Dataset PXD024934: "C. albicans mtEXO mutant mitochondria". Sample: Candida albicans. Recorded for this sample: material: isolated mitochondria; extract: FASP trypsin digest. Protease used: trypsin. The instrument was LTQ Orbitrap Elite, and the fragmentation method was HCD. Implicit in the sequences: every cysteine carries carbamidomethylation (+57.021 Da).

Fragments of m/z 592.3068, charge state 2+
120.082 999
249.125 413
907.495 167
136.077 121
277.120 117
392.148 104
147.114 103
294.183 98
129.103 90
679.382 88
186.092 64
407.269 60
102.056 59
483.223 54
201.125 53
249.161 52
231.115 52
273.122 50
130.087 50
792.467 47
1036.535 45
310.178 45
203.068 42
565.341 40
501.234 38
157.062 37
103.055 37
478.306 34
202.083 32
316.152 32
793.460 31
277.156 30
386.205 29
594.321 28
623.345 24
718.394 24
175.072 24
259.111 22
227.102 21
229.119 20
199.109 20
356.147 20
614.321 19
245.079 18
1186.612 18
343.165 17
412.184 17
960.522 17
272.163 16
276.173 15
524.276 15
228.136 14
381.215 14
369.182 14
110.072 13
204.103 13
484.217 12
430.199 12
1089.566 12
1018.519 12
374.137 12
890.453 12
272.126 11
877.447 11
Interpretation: FEDINSALFK
Probability correct: 0.99
Modified residues: none
Molecular formula: C55H82N12O17
Calculated monoisotopic mass: 1182.5921 Da
Mass error: +5.9 ppm
Backbone bonds with an ion: 9 of 9
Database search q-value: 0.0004
Measured neutral mass: 1182.599 Da
Stretches of unproven order: none
Peak annotations: 102.056 (immonium E) | 120.082 (immonium F) | 129.103 (y1-H2O) | 130.087 (y1-NH3) | 147.114 (y1) | 201.125 (int. DI-CO) | 202.083 (int. NS) | 228.136 (int. IN) | 229.119 (int. DI) | 245.079 (int. ED) | 249.125 (a2) | 259.111 (b2-H2O) | 272.163 (int. SAL) | 273.122 (int. NSA) | 276.173 (y2-H2O) | 277.120 (b2) | 277.156 (y2-NH3) | 294.183 (y2) | 343.165 (int. DIN) | 374.137 (b3-H2O) | 386.205 (int. INSA) | 392.148 (b3) | 407.269 (y3) | 430.199 (int. DINS) | 478.306 (y4) | 565.341 (y5) | 679.382 (y6) | 792.467 (y7) | 907.495 (y8) | 1018.519 (y9-H2O) | 1036.535 (y9)